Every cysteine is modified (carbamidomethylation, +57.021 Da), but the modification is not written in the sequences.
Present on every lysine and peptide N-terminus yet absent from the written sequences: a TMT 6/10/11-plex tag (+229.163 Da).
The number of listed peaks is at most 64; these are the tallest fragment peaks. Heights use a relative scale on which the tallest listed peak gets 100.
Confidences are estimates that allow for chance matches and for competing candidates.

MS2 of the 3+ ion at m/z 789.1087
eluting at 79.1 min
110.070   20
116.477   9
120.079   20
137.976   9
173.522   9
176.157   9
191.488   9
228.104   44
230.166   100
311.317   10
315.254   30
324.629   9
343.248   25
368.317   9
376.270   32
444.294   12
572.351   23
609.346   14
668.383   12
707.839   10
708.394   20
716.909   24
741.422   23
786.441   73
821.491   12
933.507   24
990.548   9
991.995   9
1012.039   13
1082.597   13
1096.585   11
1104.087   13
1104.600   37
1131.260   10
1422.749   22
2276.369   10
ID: ITQVDFPPREIVTYTK (confidence 99%)
Modified residues: only the fixed ones
Elemental formula: C104[13C]8H179N23[15N]2O30
Bond coverage: 8 of 15
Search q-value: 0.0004
From protein: Cytoplasmic dynein 1 intermediate chain 2 (Dync1i2, O88487)
Residues: 117-132
Taxon: Mus musculus
Order not fixed by the main ion series: V4-D5, P8-V12, T13-T15
Explained peaks: 376.270 y1 +K; 741.422 y4 +TYT; 668.383 y9^2; 716.909 y10^2 +P; 1012.039 y15^2; 343.248 b1 +I; 444.294 b2 +T; 572.351 b3 +Q; 786.441 b5 +VD; 933.507 b6 +F; 708.394 y10-NH3^2; 315.254 a1; 120.079 imm. F; 230.166 intact tag

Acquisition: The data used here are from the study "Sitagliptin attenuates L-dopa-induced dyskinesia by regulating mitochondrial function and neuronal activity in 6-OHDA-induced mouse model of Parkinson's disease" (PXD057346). Sample source (organism): Mus musculus. Digest: trypsin. Peptides were fragmented with HCD and the spectra were recorded on Orbitrap Exploris 240.